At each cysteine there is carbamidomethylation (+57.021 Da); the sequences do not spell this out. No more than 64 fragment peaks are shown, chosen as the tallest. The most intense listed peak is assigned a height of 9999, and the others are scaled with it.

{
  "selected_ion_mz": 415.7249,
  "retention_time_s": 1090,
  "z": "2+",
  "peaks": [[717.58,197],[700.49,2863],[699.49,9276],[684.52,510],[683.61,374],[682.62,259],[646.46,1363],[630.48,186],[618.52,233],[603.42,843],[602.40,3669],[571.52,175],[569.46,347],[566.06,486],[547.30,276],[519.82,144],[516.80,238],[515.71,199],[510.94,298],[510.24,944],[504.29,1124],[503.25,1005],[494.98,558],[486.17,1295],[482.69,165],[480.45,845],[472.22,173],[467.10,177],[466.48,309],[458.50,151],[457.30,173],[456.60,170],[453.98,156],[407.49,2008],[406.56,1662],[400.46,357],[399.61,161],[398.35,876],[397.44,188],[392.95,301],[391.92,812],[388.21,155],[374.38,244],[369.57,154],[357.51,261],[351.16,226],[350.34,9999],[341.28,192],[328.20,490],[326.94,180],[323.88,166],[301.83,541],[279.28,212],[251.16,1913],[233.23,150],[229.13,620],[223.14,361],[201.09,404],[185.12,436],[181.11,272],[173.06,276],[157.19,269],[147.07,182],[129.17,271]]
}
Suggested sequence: MPVENIK (very strong, 99%)
Modifications: none
Calculated mass: 829.4368 Da
Precursor error: -1.8 ppm
Backbone bonds with an ion: 5 of 6
Organism: Bacillus subtilis
Observed mass: 829.435 Da
Cleavage: one end was not made by the enzyme
Stretches of unproven order: N5-I6
Peaks accounted for:
y3+ 374.38
y4+ 503.25
y5+ 602.40
y5++ 301.83
y6+ 699.49
y6++ 350.34
b2+ 229.13
b3+ 328.20
b6+ 684.52
y1-H2O+ 129.17
a2+ 201.09
prec-H2O++ 406.56
y5+ isotope 603.42
y6+ isotope 700.49

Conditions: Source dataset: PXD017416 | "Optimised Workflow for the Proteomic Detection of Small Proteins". The sample was taken from Bacillus subtilis subsp. subtilis str. 168. The sample: strain: 168 trp+; material: cells (intracellular proteins); extract: Lys-C digest; method: LTQ Orbitrap Elite, CID. How were the ions fragmented? By CID. Fragment masses are of low resolution, good to about 0.5 m/z.